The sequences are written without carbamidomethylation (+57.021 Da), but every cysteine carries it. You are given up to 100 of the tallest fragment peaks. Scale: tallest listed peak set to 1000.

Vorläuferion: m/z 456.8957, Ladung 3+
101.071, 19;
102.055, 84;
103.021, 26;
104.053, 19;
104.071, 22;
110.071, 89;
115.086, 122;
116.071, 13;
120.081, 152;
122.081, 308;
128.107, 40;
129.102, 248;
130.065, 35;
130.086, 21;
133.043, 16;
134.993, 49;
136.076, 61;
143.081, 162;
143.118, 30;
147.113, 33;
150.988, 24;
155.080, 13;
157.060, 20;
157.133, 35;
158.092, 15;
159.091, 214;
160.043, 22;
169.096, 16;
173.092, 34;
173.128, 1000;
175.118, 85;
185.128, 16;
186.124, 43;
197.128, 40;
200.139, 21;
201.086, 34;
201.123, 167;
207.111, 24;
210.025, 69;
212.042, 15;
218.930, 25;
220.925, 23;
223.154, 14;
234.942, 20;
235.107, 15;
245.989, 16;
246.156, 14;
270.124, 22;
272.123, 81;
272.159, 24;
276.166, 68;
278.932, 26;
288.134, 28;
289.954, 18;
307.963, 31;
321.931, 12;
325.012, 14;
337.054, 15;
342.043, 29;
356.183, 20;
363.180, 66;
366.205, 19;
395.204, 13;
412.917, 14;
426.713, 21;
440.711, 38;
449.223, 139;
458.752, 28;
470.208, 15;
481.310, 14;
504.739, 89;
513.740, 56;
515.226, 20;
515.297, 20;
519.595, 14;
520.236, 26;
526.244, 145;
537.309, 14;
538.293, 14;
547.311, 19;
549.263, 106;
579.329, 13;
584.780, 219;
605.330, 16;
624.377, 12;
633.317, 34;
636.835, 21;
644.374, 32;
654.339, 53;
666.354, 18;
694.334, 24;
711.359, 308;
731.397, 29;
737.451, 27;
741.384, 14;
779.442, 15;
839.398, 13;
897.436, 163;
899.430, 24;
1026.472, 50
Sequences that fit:
* SLAAEWGKYGMR: almost certain, 99%
Modified residues: none
Calculated mass: 1367.6656 Da
Precursor mass error: -0.2 ppm
Matched intensity: 62%
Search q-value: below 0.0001
Source protein: 2,4-dienoyl-CoA reductase [(3E)-enoyl-CoA-producing], mitochondrial (DECR1, Q16698)
Protein's organism: Homo sapiens
Observed mass: 1367.665 Da
Residues the ladder does not order: S1-L2, G10-M11
Annotation: 102.055 [E immonium], 104.053 [M immonium], 115.086 [int. AA-CO], 136.076 [Y immonium], 143.081 [int. AA], 157.133 [int. LA-CO], 158.092 [y1-NH3], 159.091 [W immonium], 173.092 [int. AE-CO], 173.128 [a2], 175.118 [y1], 185.128 [int. LA], 186.124 [int. GK], 201.086 [int. AE], 201.123 [b2], 272.123 [int. AAE], 272.159 [b3], 356.183 [y6++], 363.180 [y3], 440.711 [y7-NH3++], 449.223 [y7++], 504.739 [y8-H2O++], 513.740 [y8++], 526.244 [y4], 549.263 [y9++], 584.780 [y10++], 654.339 [y5], 694.334 [y6-NH3], 711.359 [y6], 897.436 [y7], 1026.472 [y8]

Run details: Organisms in this study: Homo sapiens and Mus musculus. Proteolytic enzyme: trypsin. Mass spectrometer: Q Exactive.